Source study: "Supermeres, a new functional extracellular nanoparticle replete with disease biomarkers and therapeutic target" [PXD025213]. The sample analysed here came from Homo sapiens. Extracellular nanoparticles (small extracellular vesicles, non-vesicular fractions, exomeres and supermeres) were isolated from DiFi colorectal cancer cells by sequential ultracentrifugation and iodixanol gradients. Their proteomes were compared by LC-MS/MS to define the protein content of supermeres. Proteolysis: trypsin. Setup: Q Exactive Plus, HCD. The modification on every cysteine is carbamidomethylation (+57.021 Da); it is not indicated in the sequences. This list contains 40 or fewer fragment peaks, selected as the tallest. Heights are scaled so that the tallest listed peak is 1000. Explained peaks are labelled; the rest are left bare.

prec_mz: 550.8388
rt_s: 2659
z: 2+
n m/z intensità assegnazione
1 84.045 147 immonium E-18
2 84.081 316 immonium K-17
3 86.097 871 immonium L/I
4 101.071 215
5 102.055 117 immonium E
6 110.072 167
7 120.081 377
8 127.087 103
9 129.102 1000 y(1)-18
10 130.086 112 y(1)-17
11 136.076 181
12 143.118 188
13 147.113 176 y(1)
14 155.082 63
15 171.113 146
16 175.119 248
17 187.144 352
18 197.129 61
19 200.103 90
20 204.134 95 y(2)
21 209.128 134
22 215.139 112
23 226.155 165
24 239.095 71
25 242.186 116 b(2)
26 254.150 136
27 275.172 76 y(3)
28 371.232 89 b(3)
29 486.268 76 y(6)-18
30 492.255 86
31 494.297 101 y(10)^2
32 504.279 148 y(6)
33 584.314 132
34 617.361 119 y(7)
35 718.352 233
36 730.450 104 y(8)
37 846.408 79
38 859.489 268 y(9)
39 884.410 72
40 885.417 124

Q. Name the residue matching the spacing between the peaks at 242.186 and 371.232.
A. Gap 129.046: glutamate (E), residue mass 129.043.

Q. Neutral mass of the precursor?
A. That works out to 1099.663 Da: (m/z − 1.00728) × 2.

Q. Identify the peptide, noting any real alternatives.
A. LKELIGATAGK
Match confidence: 99%
Other possibilities: none close

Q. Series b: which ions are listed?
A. b2 and b3.